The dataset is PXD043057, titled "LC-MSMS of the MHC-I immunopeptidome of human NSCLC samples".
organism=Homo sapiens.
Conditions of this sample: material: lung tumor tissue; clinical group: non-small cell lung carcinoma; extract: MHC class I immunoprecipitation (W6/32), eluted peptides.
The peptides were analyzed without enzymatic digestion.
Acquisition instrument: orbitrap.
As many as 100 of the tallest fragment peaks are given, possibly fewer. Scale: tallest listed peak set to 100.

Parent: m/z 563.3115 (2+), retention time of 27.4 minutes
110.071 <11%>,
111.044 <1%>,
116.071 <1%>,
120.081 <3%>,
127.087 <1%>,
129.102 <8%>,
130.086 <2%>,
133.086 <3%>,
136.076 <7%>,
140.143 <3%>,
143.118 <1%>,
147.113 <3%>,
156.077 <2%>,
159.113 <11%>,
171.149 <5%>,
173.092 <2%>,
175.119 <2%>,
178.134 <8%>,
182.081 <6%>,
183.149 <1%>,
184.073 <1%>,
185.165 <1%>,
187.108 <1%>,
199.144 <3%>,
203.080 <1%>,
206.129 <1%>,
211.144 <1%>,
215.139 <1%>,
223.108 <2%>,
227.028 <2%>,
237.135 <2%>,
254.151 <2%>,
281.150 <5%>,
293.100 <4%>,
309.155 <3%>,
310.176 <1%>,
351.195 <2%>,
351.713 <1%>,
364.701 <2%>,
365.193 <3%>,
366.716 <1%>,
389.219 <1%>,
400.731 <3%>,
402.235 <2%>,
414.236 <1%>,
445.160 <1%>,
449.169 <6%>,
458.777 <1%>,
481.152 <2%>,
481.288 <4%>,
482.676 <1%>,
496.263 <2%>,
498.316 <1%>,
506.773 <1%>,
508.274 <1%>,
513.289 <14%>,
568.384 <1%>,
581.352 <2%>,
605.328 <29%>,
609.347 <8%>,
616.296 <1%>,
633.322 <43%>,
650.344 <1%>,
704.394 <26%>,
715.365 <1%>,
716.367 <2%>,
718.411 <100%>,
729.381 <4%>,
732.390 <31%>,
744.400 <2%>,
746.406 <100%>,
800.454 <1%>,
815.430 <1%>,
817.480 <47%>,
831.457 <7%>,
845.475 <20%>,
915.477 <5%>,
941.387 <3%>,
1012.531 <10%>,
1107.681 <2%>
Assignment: LPNRQHVVY
Confidence in the match: high
Mods: none
Intensity explained: 68%
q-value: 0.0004
Protein match: Extracellular matrix protein 1 (ECM1, Q16610)
Protein's organism: Homo sapiens
Precursor neutral mass: 1124.608 Da
Order not shown by the fragments: N3-R4
Identified fragments: 110.071 imm(H) | 136.076 imm(Y) | 182.081 y(1) | 183.149 a(2) | 211.144 b(2) | 281.150 y(2) | 364.701 b(6)-H2O++ | 365.193 b(6)-NH3++ | 414.236 b(7)-H2O++ | 481.288 b(4) | 496.263 internal PNRQ | 506.773 y(8)++ | 581.352 a(5) | 609.347 b(5) | 633.322 internal PNRQH | 718.411 a(6) | 729.381 b(6)-NH3 | 732.390 internal PNRQHV | 746.406 b(6) | 817.480 a(7) | 845.475 b(7) | 915.477 y(7) | 1012.531 y(8)